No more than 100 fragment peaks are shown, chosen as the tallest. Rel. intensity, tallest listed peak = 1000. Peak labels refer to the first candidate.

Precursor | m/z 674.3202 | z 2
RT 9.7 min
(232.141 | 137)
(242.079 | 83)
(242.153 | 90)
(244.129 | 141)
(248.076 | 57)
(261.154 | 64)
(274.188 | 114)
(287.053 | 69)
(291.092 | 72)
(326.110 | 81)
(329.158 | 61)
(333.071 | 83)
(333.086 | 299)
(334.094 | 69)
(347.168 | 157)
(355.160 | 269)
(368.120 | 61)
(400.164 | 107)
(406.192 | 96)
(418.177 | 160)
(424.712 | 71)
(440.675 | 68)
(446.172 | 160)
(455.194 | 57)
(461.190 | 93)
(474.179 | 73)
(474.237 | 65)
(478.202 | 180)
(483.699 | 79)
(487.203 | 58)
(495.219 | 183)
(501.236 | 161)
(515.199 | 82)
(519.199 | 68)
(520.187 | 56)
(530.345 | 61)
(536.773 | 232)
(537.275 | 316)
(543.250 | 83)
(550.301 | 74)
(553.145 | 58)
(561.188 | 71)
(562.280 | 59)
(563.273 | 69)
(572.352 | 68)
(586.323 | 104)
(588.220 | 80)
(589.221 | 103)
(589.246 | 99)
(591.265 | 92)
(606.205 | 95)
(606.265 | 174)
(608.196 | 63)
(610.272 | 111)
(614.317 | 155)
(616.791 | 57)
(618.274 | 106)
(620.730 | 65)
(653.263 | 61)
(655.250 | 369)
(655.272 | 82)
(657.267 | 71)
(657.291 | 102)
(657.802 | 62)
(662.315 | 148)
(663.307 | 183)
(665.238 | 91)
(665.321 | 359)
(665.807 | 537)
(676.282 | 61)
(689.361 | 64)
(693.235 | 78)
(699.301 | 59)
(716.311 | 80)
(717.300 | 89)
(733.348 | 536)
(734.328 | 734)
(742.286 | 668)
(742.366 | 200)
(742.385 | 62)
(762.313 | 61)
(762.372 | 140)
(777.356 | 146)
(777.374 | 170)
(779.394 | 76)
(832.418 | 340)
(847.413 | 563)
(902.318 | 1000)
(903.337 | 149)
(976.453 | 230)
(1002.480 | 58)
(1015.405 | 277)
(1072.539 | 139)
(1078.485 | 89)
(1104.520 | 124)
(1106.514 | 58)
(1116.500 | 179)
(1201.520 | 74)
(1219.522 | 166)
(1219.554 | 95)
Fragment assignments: 232.141 -> y2 | 347.168 -> y3 | 478.202 -> y4 | 606.265 -> y5 | 734.328 -> y6 | 847.413 -> y7 | 976.453 -> y8 | 1104.520 -> y9 | 1219.522 -> y10 | 610.272 -> y10^2 | 244.129 -> b2 | 501.236 -> b4 | 614.317 -> b5 | 742.366 -> b6 | 1116.500 -> b9 | 329.158 -> y3-H2O | 461.190 -> y4-NH3 | 589.246 -> y5-NH3 | 717.300 -> y6-NH3 | 1201.520 -> y10-H2O | 355.160 -> b3-NH3 | 586.323 -> a5 | 665.321 -> parent-H2O^2 | 665.807 -> parent-NH3^2
Proposed peptide: KDQEIQQMN(deam)GR (99%)
Modifications: deamidation on N9 | Molecular formula: C53H90N18O21S | Share of listed intensity explained: 34% | Cleavages seen: 9 of 10 | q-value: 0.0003 | Observed mass: 1346.626 Da | Stretches of unproven order: G10-R11

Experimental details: Species: Adineta vaga. Sample details: material: whole animal soluble protein extract. The digest was prepared with trypsin. Instrument: timsTOF Pro.